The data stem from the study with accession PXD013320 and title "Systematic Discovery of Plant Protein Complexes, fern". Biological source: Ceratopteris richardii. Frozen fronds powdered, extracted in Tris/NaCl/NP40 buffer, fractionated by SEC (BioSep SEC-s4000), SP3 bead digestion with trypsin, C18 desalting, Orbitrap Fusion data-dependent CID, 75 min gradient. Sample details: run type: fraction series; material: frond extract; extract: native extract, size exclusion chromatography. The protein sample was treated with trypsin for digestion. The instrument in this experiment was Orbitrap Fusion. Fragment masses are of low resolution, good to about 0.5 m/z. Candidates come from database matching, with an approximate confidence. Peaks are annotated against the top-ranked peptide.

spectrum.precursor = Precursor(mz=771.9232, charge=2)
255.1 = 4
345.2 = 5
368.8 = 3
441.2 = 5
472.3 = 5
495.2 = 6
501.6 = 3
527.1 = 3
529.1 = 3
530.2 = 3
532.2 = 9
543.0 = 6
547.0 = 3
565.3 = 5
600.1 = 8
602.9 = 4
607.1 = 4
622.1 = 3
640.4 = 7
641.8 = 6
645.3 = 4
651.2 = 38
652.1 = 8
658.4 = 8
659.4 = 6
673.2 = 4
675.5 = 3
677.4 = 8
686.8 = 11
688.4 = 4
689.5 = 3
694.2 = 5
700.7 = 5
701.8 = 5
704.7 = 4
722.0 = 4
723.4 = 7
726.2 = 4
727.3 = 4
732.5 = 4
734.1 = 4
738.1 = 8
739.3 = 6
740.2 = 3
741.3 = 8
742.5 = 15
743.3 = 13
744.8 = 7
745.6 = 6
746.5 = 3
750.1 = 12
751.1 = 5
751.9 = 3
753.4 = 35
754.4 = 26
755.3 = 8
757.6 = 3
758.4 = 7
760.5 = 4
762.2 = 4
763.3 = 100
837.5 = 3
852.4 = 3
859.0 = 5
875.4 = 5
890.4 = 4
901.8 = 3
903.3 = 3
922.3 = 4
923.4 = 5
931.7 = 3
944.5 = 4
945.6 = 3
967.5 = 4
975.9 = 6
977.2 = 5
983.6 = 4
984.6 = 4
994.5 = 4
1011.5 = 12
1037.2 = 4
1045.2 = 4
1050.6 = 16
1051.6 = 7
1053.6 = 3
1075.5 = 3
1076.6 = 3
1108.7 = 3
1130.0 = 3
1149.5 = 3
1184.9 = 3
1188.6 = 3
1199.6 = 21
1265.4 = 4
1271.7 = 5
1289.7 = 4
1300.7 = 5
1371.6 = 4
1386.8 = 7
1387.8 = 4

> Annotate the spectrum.
  532.2 y4
  1075.5 y10
  1188.6 y11
  1289.7 y12
  1011.5 b10
  1108.7 b11
  565.3 b6-NH3
  651.2 b7-H2O
  994.5 b10-NH3
  763.3 p-H2O++
  652.1 b7-H2O isotope

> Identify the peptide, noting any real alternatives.
RPTLGGSQTLPYPR
How sure: very high

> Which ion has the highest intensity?
m/z 763.3: p-H2O++, the whole peptide after loss of water.